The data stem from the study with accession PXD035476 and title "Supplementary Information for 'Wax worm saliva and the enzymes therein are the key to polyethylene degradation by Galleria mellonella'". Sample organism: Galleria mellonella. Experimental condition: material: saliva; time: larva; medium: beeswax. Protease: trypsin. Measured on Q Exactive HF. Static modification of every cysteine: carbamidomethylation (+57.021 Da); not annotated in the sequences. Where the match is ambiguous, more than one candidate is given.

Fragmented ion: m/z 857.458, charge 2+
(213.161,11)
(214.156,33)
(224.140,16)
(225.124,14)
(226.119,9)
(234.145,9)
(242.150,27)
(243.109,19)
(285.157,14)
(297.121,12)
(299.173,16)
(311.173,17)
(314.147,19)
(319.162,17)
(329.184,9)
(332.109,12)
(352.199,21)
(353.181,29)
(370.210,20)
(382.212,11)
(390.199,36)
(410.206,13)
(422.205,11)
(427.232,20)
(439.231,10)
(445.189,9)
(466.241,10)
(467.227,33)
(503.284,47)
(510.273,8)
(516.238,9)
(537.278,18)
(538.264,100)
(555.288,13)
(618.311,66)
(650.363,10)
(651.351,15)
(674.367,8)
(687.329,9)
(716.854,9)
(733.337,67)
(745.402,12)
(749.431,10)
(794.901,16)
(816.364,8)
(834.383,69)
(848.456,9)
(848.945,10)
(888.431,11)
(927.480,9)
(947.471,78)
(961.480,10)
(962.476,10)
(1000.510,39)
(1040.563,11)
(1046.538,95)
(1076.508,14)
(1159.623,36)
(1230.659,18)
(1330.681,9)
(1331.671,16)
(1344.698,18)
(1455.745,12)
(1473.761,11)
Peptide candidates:
* QLQNAIVLTN(deam)DLAGDK [99%]
Modifications: deamidation on N10; Elemental formula: C73H124N20O27; Monoisotopic mass: 1712.8945 Da; Bonds covered: 12 of 15; Taxon: Galleria mellonella; Observed mass: 1712.901 Da
Fragment assignments:
319.162	y3
390.199	y4
503.284	y5
618.311	y6
733.337	y7
834.383	y8
947.471	y9
1046.538	y10
1159.623	y11
1230.659	y12
1344.698	y13
242.150	b2
370.210	b3
555.288	b5
1455.745	y14-NH3
224.140	b2-H2O
225.124	b2-NH3
352.199	b3-H2O
353.181	b3-NH3
466.241	b4-H2O
467.227	b4-NH3
537.278	b5-H2O
538.264	b5-NH3
650.363	b6-H2O
651.351	b6-NH3
749.431	b7-H2O
214.156	a2
848.456	p-H2O++
848.945	p-NH3++
213.161	int(IV)
243.109	int(QN)
299.173	int(NAI)
314.147	int(QNA)
332.109	int(TN(deam)D)
427.232	int(LQNA)